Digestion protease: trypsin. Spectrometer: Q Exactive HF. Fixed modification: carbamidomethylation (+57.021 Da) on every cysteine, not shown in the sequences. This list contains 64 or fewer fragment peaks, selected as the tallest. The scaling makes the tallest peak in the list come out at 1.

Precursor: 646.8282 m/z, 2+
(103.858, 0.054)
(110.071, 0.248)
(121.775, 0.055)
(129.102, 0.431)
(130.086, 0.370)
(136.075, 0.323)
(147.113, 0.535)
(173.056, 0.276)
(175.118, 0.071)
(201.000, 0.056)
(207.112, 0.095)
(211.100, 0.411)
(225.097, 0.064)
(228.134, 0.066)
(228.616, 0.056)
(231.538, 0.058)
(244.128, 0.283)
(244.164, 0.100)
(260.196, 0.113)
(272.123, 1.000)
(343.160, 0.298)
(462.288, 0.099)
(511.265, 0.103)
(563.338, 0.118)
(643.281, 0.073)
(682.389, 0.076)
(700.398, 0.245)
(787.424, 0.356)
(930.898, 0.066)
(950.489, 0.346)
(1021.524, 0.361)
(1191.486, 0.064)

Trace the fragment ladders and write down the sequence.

In neutral form, the 2+ precursor at m/z 646.8282 has a mass of 1291.642 Da.

From the C-terminus, the y series, with water plus one proton (19.018) as its origin:
y1 147.113: +128.095 = K
y2 260.196: +113.083 = L/I
y4 462.288: +202.092 = perhaps A + M, or T + T (order unknown)
y5 563.338: +101.050 = T
y6 700.398: +137.060 = H
y7 787.424: +87.026 = S
y8 950.489: +163.065 = Y
y9 1021.524: +71.035 = A
Going from the last y ion to the whole peptide (MH+): 271.13 = perhaps D + R (order unknown)

b series, read from the N-terminus, starting from a proton (1.007):
b2 173.056: +172.049 = perhaps D + G (order unknown)
b3 272.123: +99.067 = V
b4 343.160: +71.037 = A

Reading, N- to C-terminus: <gap 172.049>VAYSHT<gap 202.092>LK (unresolved stretches are given as masses). I and L are not distinguished.

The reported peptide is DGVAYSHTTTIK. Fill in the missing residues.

172.049 Da is DG, whose residues add up to 172.048.
202.092 Da is TT, whose residues add up to 202.095.
Peptide mass: 1291.641 Da (calculated).

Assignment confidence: almost certain, 99%
Peak labels:
- b3, 272.123
- y1, 147.113
- y1-H2O, 129.102
- y1-NH3, 130.086
- y9, 1021.524
- y7, 787.424
- y8, 950.489
- imm. Y, 136.075
- b4, 343.160
- a3, 244.128
- b2, 173.056
- imm. H, 110.071
- y6, 700.398
- y5, 563.338
- y2, 260.196
- y9++, 511.265
- y4, 462.288
- y6-H2O, 682.389
- int GVA, 228.134
- int SH, 225.097